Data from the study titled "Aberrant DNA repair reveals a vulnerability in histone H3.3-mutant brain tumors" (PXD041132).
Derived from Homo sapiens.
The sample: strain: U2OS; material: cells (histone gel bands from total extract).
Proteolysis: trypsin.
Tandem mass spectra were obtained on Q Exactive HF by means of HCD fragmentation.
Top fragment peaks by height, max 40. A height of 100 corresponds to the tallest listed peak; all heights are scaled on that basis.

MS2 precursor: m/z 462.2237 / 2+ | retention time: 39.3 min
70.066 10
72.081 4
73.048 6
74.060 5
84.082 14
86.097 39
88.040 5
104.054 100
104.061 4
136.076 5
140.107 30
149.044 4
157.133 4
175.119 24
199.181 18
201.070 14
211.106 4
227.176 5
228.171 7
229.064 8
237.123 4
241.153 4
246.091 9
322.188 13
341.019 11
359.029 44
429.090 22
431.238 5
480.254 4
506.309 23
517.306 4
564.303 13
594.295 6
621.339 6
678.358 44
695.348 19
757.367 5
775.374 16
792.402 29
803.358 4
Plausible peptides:
1. MNGDK(prop)FR [90%]
Modified residues: propionylation on K5
Formula: C39H62N12O12S
Calculated mass: 922.4331 Da
Backbone bonds with an ion: 6 of 6
Measured neutral mass: 922.433 Da
Peak assignments: 104.054 -> imm. M, 678.358 -> y5+, 792.402 -> y6+, 175.119 -> y1+, 506.309 -> y3+, 775.374 -> y6-NH3+, 322.188 -> y2+, 246.091 -> b2+, 229.064 -> b2-NH3+, 621.339 -> y4+, 88.040 -> imm. D